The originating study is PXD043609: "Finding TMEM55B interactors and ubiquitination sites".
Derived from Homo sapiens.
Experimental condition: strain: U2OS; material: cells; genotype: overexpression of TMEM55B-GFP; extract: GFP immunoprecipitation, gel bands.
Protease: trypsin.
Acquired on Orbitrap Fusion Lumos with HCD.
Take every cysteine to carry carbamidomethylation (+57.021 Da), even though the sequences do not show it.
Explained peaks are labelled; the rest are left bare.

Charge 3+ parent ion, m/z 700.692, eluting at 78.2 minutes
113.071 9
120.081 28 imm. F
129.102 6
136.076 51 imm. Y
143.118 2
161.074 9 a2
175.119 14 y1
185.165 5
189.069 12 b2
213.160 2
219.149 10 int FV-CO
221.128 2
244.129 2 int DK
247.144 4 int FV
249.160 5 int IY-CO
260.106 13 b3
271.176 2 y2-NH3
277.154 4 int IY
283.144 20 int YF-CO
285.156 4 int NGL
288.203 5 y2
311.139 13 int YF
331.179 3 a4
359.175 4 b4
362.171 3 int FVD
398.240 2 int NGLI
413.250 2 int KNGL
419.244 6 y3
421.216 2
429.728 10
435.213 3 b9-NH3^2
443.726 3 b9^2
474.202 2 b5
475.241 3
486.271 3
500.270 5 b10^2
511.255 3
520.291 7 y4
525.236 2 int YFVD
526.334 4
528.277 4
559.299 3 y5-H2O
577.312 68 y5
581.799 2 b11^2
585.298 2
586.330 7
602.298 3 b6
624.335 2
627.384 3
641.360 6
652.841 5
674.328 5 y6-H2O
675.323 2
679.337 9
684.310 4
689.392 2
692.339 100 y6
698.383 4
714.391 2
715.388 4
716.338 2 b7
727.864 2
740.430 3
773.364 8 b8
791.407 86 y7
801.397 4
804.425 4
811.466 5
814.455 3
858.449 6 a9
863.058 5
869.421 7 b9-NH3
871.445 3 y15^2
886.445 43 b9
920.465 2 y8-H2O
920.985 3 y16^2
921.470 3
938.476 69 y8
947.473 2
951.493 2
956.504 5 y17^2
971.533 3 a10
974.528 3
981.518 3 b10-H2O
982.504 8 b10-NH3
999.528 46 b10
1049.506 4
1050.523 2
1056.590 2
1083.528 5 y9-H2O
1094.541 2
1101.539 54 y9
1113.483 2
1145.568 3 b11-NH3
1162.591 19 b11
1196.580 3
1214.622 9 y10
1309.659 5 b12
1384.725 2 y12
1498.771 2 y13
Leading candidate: GMAVDKNGLIYFVDGTMIR
ID confidence: 99%
Other candidates: none in contention
Molecular formula: C93H150N24O27S2 | Calculated monoisotopic mass: 2099.0544 Da | Share of listed intensity explained: 83% | Bond coverage: 17 of 18 | Protein match: Teneurin-3 (TENM3, Q9P273) | Precursor neutral mass: 2099.054 Da | Order not fixed by the main ion series: G1-M2